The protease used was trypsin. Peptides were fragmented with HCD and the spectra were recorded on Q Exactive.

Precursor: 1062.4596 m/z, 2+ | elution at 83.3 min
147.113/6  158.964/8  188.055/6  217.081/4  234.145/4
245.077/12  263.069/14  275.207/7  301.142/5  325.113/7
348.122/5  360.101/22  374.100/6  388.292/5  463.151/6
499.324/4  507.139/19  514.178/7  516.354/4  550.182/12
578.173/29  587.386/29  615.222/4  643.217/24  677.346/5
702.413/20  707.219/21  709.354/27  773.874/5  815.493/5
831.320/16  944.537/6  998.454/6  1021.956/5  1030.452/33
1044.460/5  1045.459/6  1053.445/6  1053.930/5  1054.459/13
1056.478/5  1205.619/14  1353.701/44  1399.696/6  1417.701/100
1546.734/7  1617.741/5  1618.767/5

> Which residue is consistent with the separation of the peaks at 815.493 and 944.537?
The gap amounts to 129.044; the matching residue is glutamate (E) at residue mass 129.043.

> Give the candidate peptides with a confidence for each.
DEDM(ox)AEPDNM(ox)EIDAQIKK
Posterior probability: 99%

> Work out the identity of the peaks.
y1+ 147.113, y2+ 275.207, y3+ 388.292, y4+ 516.354, y5+ 587.386, y6+ 702.413, y7+ 815.493, y8+ 944.537, y10+ 1205.619, y12+ 1417.701, y12++ 709.354, y13+ 1546.734, y13++ 773.874, b2+ 245.077, b3+ 360.101, b4+ 507.139, b5+ 578.173, b6+ 707.219, y4-NH3+ 499.324, y12-CH4SO+ 1353.701, y12-H2O+ 1399.696, b5-CH4SO+ 514.178, b6-CH4SO+ 643.217, a2+ 217.081, a5+ 550.182, prec-CH4SO++ 1030.452, prec-H2O++ 1053.445, int DM(ox) 263.069, int M(ox)AE 348.122, int EDM(ox)A 463.151

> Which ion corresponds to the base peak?
m/z 1417.701: y12+, the last 12 residues (PDNMEIDAQIKK), charge 1+.

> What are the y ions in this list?
y1, y2, y3, y4, y5, y6, y7, y8, y10, y12 and y13.